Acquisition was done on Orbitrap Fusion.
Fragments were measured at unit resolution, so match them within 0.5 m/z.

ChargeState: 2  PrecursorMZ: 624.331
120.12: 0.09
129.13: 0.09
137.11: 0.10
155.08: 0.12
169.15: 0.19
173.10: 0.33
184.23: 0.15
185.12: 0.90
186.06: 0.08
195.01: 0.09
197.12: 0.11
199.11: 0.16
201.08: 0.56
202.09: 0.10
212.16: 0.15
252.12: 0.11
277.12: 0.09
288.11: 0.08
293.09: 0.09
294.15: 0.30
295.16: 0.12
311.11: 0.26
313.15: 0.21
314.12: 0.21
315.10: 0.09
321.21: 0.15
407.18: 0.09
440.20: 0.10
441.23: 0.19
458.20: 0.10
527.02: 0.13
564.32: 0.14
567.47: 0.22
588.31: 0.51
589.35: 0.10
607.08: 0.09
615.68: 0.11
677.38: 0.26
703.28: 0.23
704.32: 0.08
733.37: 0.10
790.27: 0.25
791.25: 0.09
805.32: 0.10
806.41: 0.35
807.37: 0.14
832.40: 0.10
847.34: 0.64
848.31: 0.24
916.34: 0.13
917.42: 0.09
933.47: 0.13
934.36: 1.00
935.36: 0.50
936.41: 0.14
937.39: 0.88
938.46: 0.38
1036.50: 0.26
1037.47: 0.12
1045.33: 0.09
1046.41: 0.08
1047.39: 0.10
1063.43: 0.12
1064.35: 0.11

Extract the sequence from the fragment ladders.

Precursor m/z = 624.331, charge = 2+, neutral mass = 1246.647 Da.

y series from the C-terminal end, starting value H2O + H+ (19.018):
y 185.12: +166.10 = a gap of unknown composition
y 321.21: +136.09 = a gap of unknown composition
y 564.32: +243.11 = maybe D + K/Q, or E + N, or G + W, or R + S; order not shown
y 677.38: +113.06 = L/I
y 806.41: +129.03 = E
y 937.39: +130.98 = M
y 1036.50: +99.11 = V
Whole peptide (MH+) minus the last y ion: 211.15 = maybe N + P; order not shown

We read the b series from the N-terminus, starting from a proton (1.007):
b2 212.16: +211.15 = maybe N + P; order not shown
b3 311.11: +98.95 = V
b 1063.43: +752.32 = a gap of unknown composition
The last b ion falls 166.21 short of MH+ minus water, which corresponds to a gap of unknown composition

From these steps alone: <211.15>VMEL<243.11><136.09><166.10>. Each L may be isoleucine.

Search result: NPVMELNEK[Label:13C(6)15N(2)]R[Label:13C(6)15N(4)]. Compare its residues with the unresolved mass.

211.15 = NP (calculated 211.096)
243.11 = NE (calculated 243.086)
136.09 = K[Label:13C(6)15N(2)] (calculated 136.109)
166.10 = R[Label:13C(6)15N(4)] (calculated 166.109)
Total: 1246.646 Da calculated, 1246.647 Da from the precursor.

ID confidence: very strong, 99%
Explained peaks: 185.12: y1 | 321.21: y2 | 564.32: y4 | 677.38: y5 | 806.41: y6 | 937.39: y7 | 1036.50: y8 | 567.47: y9^2 | 212.16: b2 | 311.11: b3 | 1063.43: b9 | 195.01: b2-17 | 293.09: b3-18 | 294.15: b3-17 | 807.37: y6 13C | 938.46: y7 13C | 1037.47: y8 13C